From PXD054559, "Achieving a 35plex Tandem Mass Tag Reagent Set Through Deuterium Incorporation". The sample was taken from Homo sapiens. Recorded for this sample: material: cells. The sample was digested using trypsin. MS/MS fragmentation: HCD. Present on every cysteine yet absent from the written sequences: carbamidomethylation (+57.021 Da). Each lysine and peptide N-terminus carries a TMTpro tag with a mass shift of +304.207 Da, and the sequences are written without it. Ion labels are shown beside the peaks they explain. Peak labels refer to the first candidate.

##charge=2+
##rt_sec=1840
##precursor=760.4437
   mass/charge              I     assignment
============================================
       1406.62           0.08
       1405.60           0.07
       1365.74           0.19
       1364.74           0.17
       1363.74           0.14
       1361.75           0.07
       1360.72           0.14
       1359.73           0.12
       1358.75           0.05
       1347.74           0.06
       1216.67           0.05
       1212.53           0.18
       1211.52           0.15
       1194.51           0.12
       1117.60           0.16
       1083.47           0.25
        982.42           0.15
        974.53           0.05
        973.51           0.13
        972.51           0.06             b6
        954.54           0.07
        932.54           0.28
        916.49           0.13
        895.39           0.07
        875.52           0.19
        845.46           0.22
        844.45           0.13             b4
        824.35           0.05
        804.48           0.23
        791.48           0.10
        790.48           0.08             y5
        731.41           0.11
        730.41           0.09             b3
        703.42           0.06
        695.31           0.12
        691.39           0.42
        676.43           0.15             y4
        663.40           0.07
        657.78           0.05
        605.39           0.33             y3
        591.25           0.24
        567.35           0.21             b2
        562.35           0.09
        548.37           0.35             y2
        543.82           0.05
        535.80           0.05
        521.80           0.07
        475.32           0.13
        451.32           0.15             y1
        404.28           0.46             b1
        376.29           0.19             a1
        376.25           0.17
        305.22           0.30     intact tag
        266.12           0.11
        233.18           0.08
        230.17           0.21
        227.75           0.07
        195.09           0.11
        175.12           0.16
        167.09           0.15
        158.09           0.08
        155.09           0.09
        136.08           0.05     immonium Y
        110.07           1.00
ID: VYYNAGPK (firm)
Modifications: only the fixed ones; Calculated mass: 1518.8692 Da; Protein match: Protein SCO2 homolog, mitochondrial (SCO2, O43819); Stretches of unproven order: none